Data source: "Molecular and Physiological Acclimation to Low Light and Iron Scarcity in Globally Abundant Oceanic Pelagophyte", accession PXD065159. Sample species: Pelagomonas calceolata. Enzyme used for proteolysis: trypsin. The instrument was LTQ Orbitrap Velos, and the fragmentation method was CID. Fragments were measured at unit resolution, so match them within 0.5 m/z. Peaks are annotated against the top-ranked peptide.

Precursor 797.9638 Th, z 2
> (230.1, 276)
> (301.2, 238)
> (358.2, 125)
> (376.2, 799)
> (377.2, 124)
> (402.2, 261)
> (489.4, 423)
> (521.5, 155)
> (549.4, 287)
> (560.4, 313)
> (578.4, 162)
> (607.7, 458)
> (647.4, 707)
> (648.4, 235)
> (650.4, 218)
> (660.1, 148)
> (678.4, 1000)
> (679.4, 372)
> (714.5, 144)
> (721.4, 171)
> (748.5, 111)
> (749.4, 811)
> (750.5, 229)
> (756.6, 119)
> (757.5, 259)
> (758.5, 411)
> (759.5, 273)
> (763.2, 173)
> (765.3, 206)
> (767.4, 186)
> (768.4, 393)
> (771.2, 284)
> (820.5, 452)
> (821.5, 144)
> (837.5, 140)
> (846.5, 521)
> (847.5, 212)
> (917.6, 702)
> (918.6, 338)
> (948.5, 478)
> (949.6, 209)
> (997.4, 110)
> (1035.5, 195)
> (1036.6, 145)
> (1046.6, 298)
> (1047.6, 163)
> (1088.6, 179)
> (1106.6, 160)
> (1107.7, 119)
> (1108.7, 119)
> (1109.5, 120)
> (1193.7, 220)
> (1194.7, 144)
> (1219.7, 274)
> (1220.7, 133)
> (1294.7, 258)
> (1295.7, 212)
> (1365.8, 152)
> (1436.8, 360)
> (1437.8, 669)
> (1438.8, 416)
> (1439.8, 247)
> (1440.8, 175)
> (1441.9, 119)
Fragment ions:
- 301.2: b1+
- 358.2: y1-H2O+
- 376.2: y1+
- 377.2: y1+ isotope
- 402.2: b2+
- 489.4: y2+
- 549.4: b3+
- 560.4: y3+
- 647.4: y4+
- 648.4: y4+ isotope
- 650.4: a4+
- 678.4: b4+
- 679.4: b4+ isotope
- 721.4: a5+
- 749.4: b5+
- 750.5: b5+ isotope
- 757.5: y5-H2O+
- 758.5: y5-NH3+
- 820.5: b6+
- 821.5: b6+ isotope
- 846.5: y6+
- 847.5: y6+ isotope
- 917.6: y7+
- 918.6: y7+ isotope
- 948.5: b7+
- 949.6: b7+ isotope
- 1035.5: b8+
- 1036.6: b8+ isotope
- 1046.6: y8+
- 1047.6: y8+ isotope
- 1088.6: b9-H2O+
- 1106.6: b9+
- 1107.7: b9+ isotope
- 1193.7: y9+
- 1194.7: y9+ isotope
- 1219.7: b10+
- 1220.7: b10+ isotope
- 1294.7: y10+
- 1295.7: y10+ isotope
Interpretation: [TMT6plex]-ATFEAAQSALK[TMT6plex]
Match confidence: 99%
Precursor mass error: -0.1 ppm | Share of listed intensity explained: 69% | Backbone bonds with an ion: 10 of 10 | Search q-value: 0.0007 | Order not fixed by the main ion series: none